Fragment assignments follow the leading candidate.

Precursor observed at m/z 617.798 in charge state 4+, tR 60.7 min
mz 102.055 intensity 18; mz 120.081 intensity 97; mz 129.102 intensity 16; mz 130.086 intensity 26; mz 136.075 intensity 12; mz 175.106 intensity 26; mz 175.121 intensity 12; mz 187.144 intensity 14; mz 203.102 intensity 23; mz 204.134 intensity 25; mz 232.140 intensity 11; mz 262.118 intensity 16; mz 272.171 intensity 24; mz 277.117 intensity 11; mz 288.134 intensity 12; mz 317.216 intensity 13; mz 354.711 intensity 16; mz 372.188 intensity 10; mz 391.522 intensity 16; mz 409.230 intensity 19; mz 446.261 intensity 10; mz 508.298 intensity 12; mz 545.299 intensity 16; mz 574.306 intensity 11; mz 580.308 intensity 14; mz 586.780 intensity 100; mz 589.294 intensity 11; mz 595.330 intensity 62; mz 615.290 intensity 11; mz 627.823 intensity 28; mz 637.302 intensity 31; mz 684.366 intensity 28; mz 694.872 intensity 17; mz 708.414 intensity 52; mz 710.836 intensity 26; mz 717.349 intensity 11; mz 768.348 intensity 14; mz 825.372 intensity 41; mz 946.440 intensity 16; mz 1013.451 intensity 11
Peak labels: y1 = 175.121; y9^2 = 586.780; y9^3 = 391.522; y10^2 = 637.302; y11^2 = 710.836; y12^2 = 768.348; y13^2 = 825.372; b2 = 203.102; a2 = 175.106; internal FN = 262.118; immonium E = 102.055; immonium F = 120.081
Peptide: TTFNIK[+114.0429]NDFTPEEEEEVRR
Match probability: 0.90
Intensity explained: 45%
Bonds covered: 7 of 18
Residues whose order the peaks leave open: F3-K6, P11-R18

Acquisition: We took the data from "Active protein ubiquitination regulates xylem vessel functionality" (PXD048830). The sample was obtained from Arabidopsis thaliana. Experimental condition: material: seedling; treatment: dexamethasone (DEX); dose: 10 uM; time: 6 h; medium: Murashige and Skoog medium; extract: ubiquitin remnant (K-ε-GG) peptide immunoprecipitation. Protein cleavage by trypsin. Instrument: Q Exactive Plus, HCD.